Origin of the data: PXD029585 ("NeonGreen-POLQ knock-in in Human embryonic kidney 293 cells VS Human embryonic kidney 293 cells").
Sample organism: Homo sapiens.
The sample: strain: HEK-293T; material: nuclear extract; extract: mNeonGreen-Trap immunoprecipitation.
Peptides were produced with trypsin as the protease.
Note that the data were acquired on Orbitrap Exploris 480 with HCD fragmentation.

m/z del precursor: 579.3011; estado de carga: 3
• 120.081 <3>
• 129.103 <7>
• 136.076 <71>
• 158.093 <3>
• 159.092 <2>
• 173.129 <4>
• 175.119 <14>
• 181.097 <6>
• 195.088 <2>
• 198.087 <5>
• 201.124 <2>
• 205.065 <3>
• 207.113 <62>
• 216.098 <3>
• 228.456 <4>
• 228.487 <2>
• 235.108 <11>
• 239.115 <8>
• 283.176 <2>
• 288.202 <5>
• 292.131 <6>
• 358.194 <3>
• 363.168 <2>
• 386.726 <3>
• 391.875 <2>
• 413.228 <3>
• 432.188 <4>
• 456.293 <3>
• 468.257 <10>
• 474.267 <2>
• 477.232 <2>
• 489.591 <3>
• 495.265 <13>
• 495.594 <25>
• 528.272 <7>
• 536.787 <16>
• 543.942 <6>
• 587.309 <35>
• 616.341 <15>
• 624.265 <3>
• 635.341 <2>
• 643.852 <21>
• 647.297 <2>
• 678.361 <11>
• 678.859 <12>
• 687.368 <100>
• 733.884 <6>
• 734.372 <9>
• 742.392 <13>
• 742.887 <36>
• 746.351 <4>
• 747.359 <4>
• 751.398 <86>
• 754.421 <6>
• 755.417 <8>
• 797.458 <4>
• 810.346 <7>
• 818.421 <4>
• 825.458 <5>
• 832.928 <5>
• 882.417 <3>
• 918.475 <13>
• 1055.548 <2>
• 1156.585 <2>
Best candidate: AYQSITHYRPVSASR
Certainty: 0.99
Mods: none
Elemental formula: C76H118N24O23
Theoretical neutral mass: 1734.8802 Da
Precursor error: +0.8 ppm
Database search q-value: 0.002
Order not fixed by the main ion series: P10-S14
Assignments:
• 120.081 <3> <none>
• 129.103 <7> <none>
• 136.076 <71> <Y immonium>
• 158.093 <3> <y1-NH3>
• 159.092 <2> <none>
• 173.129 <4> <SI-CO internal>
• 175.119 <14> <y1>
• 181.097 <6> <none>
• 195.088 <2> <none>
• 198.087 <5> <QS-H2O internal>
• 201.124 <2> <SI internal>
• 205.065 <3> <none>
• 207.113 <62> <a2>
• 216.098 <3> <QS internal>
• 228.456 <4> <none>
• 228.487 <2> <none>
• 235.108 <11> <b2>
• 239.115 <8> <TH internal>
• 283.176 <2> <none>
• 288.202 <5> <none>
• 292.131 <6> <YQ internal>
• 358.194 <3> <none>
• 363.168 <2> <b3>
• 386.726 <3> <y7^2+>
• 391.875 <2> <none>
• 413.228 <3> <none>
• 432.188 <4> <b4-H2O>
• 456.293 <3> <none>
• 468.257 <10> <y8^2+>
• 474.267 <2> <none>
• 477.232 <2> <none>
• 489.591 <3> <none>
• 495.265 <13> <none>
• 495.594 <25> <none>
• 528.272 <7> <y9-NH3^2+>
• 536.787 <16> <y9^2+>
• 543.942 <6> <none>
• 587.309 <35> <y10^2+>
• 616.341 <15> <y6>
• 624.265 <3> <none>
• 635.341 <2> <y11-NH3^2+>
• 643.852 <21> <y11^2+>
• 647.297 <2> <none>
• 678.361 <11> <y12-H2O^2+>
• 678.859 <12> <y12-NH3^2+>
• 687.368 <100> <y12^2+>
• 733.884 <6> <none>
• 734.372 <9> <none>
• 742.392 <13> <y13-H2O^2+>
• 742.887 <36> <y13-NH3^2+>
• 746.351 <4> <none>
• 747.359 <4> <none>
• 751.398 <86> <y13^2+>
• 754.421 <6> <none>
• 755.417 <8> <y7-NH3>
• 797.458 <4> <none>
• 810.346 <7> <none>
• 818.421 <4> <none>
• 825.458 <5> <none>
• 832.928 <5> <y14^2+>
• 882.417 <3> <none>
• 918.475 <13> <y8-NH3>
• 1055.548 <2> <y9-NH3>
• 1156.585 <2> <y10-NH3>